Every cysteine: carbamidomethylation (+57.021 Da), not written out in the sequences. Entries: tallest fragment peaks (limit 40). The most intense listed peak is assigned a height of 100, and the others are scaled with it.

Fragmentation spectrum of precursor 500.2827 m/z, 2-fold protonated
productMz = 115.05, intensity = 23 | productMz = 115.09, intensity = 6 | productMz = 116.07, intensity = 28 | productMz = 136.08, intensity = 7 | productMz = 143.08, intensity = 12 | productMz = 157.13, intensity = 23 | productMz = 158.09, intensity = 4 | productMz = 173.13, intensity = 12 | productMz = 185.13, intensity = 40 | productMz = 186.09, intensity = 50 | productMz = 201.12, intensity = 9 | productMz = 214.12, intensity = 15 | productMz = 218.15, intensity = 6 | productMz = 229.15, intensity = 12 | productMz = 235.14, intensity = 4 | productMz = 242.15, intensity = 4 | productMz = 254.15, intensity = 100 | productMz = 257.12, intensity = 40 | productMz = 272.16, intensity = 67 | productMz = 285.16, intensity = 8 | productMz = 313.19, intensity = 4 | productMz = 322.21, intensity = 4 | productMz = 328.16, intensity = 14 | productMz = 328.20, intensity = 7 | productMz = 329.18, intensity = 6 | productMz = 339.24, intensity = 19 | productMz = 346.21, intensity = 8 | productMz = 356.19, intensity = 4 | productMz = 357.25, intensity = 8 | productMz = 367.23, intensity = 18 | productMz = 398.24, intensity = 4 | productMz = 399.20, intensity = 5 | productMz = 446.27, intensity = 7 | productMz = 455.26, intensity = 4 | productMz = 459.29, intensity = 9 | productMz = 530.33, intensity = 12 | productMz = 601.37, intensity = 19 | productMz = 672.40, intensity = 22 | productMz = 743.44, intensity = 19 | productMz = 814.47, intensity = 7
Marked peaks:
* 115.05 = b1
* 158.09 = a2
* 186.09 = b2
* 201.12 = y2-NH3
* 214.12 = internal-AAA
* 218.15 = y2
* 257.12 = b3
* 285.16 = internal-AAAA
* 313.19 = internal-ALQ
* 328.16 = b4
* 328.20 = y3-H2O
* 329.18 = y3-NH3
* 346.21 = y3
* 399.20 = b5
* 459.29 = y4
* 530.33 = y5
* 601.37 = y6
* 672.40 = y7
* 743.44 = y8
* 814.47 = y9
ID: [Carbamyl]-AAAAAAALQAK 90%
Mods: carbamylation on the N-terminus
Precursor error: -0.0 ppm
Matched intensity: 43%
Bonds covered: 9 of 10
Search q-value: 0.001
Source protein: Large ribosomal subunit protein uL4 (RPL4, P36578)
Residues: 354-364
Taxon: Homo sapiens
Measured neutral mass: 998.551 Da
Order taken from the database: A10-K11

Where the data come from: The sample was prepared from Homo sapiens. Proteins were digested with trypsin. Data were collected with HCD fragmentation on Orbitrap Fusion Lumos.